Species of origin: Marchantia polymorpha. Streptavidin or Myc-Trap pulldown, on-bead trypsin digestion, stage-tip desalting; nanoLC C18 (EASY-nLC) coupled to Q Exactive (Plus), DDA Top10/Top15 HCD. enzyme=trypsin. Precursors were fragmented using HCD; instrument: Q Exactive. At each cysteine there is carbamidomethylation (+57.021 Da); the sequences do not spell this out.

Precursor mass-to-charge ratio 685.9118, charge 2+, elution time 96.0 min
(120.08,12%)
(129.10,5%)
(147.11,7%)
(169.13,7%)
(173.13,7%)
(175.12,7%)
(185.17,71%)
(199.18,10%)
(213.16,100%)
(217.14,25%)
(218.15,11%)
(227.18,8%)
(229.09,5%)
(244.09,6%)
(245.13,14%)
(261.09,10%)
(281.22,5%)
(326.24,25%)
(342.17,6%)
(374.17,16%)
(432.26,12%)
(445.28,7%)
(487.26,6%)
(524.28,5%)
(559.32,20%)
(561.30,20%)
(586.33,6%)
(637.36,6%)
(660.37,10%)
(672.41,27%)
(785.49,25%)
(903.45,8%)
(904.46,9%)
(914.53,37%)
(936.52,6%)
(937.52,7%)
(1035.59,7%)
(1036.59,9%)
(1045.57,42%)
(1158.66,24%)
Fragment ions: 147.11 = y1 +K; 218.15 = y2 +A; 445.28 = y4 +NI; 559.32 = y5 +N; 672.41 = y6 +I; 785.49 = y7 +L; 914.53 = y8 +E; 1045.57 = y9 +M; 1158.66 = y10 +I; 213.16 = b2 +VL; 326.24 = b3 +I; 586.33 = b5 +ME; 129.10 = y1-H2O; 185.17 = a2; 199.18 = internal-LI-CO; 217.14 = internal-IM-CO; 227.18 = internal-LI; 229.09 = internal-NN; 245.13 = internal-IM; 261.09 = internal-ME; 374.17 = internal-IME; 487.26 = internal-LIME
Best candidate: VLIMELINNIAK
Certainty: 90%
Modified residues: none
Chemical formula: C62H111N15O17S
Calculated monoisotopic mass: 1369.8003 Da
Matched intensity: 77%
Bond coverage: 9 of 11
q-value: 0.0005
Measured neutral mass: 1369.809 Da
Order not fixed by the main ion series: V1-L2, N9-I10